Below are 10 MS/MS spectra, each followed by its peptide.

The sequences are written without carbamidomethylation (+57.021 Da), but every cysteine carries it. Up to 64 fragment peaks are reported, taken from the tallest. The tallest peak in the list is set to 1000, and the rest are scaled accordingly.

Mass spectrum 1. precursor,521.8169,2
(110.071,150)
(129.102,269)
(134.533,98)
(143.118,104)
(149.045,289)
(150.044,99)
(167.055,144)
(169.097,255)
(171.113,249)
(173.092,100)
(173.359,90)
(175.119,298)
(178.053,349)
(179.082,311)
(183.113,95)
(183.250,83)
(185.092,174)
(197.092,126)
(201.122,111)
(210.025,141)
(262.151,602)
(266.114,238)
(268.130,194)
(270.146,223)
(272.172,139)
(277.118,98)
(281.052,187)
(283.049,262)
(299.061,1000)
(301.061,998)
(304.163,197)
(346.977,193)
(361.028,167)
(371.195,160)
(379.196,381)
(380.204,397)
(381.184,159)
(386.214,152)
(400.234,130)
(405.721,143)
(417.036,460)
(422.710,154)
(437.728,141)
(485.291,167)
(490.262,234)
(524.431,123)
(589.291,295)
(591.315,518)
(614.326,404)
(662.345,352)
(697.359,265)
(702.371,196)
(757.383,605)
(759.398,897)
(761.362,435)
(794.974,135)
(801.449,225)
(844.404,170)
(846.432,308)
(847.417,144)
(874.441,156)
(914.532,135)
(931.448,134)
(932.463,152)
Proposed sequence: KLVLVADER - 0.90
Fragment ions:
m/z 175.119: y1
m/z 589.291: y5
m/z 801.449: y7
m/z 304.163: y2
m/z 702.371: y6
m/z 914.532: y8

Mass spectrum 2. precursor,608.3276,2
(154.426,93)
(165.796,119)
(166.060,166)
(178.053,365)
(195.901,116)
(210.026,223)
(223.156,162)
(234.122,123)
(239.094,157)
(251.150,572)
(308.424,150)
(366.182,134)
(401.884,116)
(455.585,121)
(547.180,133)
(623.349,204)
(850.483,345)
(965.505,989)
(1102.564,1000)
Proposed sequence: LHDNILSTFR - 0.90
Fragment ions:
m/z 1102.564: y9
m/z 965.505: y8
m/z 251.150: b2
m/z 850.483: y7
m/z 623.349: y5
m/z 223.156: a2
m/z 366.182: b3

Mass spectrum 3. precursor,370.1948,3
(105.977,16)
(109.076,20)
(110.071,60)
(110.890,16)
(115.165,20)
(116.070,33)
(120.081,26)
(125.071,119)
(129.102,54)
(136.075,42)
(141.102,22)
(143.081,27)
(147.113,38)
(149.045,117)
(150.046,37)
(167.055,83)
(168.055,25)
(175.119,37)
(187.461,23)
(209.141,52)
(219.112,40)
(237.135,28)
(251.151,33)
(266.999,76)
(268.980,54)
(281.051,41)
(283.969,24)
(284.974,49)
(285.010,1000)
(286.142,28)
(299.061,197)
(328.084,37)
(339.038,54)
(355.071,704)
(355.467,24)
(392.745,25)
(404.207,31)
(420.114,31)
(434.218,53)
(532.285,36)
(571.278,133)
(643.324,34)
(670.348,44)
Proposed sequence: STLHVHVCR - 0.90
Fragment ions:
m/z 571.278: y4
m/z 110.071: H immonium
m/z 434.218: y3
m/z 670.348: y5
m/z 175.119: y1
m/z 404.207: y6^2+
m/z 286.142: y4^2+

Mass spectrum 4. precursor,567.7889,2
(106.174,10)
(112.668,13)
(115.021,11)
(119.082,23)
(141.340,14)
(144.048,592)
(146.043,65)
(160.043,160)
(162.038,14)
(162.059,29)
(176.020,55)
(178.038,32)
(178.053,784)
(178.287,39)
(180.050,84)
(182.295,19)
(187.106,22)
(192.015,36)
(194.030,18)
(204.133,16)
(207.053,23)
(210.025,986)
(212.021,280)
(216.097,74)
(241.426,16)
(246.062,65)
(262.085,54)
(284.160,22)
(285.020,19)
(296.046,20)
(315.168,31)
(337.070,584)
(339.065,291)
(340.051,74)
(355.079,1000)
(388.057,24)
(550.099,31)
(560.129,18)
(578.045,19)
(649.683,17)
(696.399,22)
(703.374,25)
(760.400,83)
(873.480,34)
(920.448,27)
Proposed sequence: TCLGPQAM(+15.99)LK - 0.85
Fragment ions:
m/z 760.400: y7
m/z 262.085: b2
m/z 873.480: y8
m/z 703.374: y6
m/z 696.399: y7-CH4SO

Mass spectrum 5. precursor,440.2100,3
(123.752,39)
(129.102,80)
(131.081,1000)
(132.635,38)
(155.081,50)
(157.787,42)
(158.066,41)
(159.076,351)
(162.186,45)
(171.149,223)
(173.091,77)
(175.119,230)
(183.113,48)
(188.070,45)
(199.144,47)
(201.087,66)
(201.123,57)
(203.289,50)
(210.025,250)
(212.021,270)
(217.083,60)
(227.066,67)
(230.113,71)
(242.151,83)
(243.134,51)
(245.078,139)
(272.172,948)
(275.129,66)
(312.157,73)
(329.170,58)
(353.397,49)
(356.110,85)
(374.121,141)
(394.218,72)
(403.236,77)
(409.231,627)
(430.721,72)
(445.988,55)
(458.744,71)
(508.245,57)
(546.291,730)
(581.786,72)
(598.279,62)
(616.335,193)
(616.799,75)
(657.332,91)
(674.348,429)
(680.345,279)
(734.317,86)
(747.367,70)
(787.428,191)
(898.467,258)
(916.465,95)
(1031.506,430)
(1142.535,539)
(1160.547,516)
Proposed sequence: SAEDELQHHPR - 0.99
Fragment ions:
m/z 131.081: a2
m/z 272.172: y2
m/z 546.291: y4
m/z 409.231: y3
m/z 1142.535: y9-H2O
m/z 1160.547: y9
m/z 1031.506: y8
m/z 674.348: y5
m/z 159.076: b2
m/z 898.467: y7-H2O
m/z 175.119: y1
m/z 787.428: y6
m/z 374.121: int. EDE
m/z 245.078: int. ED
m/z 916.465: y7
m/z 356.110: int. EDE-H2O
m/z 242.151: int. LQ
m/z 173.091: int. AE-CO
m/z 394.218: y6^2+
m/z 458.744: y7^2+
m/z 227.066: int. ED-H2O
m/z 201.087: int. AE
m/z 217.083: int. ED-CO
m/z 243.134: int. EL

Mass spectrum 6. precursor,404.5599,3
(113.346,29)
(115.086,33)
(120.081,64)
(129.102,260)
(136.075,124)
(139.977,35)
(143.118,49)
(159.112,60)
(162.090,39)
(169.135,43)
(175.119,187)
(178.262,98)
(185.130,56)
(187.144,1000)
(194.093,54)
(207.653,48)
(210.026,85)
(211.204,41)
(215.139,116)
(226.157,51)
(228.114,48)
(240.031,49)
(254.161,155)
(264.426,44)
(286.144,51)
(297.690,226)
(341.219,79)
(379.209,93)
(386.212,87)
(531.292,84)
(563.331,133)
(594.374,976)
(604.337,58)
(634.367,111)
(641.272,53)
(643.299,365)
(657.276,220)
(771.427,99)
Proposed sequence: KSPQHAAIGFR - 0.90
Fragment ions:
m/z 175.119: y1
m/z 563.331: y5
m/z 634.367: y6
m/z 771.427: y7
m/z 379.209: y3
m/z 120.081: F immonium

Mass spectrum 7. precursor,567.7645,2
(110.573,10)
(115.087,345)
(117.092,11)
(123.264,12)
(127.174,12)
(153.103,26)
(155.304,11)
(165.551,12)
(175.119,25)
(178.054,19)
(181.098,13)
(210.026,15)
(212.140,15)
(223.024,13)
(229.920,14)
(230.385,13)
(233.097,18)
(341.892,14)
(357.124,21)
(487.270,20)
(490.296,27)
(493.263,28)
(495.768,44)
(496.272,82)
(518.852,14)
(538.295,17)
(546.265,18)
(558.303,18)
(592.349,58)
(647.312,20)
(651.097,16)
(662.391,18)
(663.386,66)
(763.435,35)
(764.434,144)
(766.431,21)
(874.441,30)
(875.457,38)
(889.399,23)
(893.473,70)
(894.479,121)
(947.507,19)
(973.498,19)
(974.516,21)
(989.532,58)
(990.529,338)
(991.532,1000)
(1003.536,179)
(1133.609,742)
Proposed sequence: EMNLTQENR - 0.90
Fragment ions:
m/z 874.441: y7
m/z 175.119: y1
m/z 357.124: b3-H2O
m/z 647.312: y5
m/z 233.097: a2
m/z 546.265: y4

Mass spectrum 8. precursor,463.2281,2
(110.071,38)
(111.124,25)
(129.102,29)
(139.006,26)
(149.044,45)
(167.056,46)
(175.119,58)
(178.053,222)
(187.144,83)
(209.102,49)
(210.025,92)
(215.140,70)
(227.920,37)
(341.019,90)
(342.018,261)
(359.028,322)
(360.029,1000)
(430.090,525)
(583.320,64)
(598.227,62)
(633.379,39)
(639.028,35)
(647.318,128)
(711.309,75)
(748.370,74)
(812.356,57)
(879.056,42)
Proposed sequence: ITLEM(+15.99)M(+15.99)R - 0.90
Fragment ions:
m/z 187.144: a2
m/z 711.309: y5
m/z 215.140: b2
m/z 598.227: y4
m/z 175.119: y1
m/z 812.356: y6

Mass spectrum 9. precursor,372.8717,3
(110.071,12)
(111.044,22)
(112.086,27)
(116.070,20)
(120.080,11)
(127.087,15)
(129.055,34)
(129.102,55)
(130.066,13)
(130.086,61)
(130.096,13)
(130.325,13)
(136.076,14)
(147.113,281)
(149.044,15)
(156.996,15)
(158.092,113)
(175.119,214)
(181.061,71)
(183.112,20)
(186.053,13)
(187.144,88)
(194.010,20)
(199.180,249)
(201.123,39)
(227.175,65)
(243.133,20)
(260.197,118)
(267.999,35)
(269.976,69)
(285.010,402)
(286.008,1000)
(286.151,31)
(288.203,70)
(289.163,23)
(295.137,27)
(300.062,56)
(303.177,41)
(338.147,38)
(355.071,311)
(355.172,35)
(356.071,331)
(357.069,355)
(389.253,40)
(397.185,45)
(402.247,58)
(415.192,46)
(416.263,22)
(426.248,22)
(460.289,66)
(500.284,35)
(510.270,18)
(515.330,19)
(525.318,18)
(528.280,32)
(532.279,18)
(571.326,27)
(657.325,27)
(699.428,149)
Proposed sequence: ERELEATIR - 0.90
Fragment ions:
m/z 175.119: y1
m/z 158.092: y1-NH3
m/z 288.203: y2
m/z 460.289: y4
m/z 415.192: b3
m/z 397.185: b3-H2O
m/z 389.253: y3
m/z 500.284: a4
m/z 528.280: b4
m/z 286.151: b2
m/z 571.326: y5-H2O
m/z 112.086: R-NH3 immonium
m/z 657.325: b5
m/z 510.270: b4-H2O

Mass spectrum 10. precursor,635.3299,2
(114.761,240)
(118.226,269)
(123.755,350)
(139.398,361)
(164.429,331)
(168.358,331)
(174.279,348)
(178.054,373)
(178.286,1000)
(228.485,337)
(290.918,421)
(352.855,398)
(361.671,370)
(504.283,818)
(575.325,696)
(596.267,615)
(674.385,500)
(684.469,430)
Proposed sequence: (-17.03)-QLQNEVAPIM(+15.99)K - 0.90
Fragment ions:
m/z 504.283: y4
m/z 575.325: y5
m/z 596.267: b5
m/z 674.385: y6

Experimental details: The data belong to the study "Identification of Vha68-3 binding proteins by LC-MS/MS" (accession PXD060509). Sample source (organism): Drosophila melanogaster. Enzymatic digestion was performed using trypsin. The measurements were made on Orbitrap Fusion Lumos. Peaks come from MaxQuant's processed lists, in which most multiply charged fragments are given as 1+.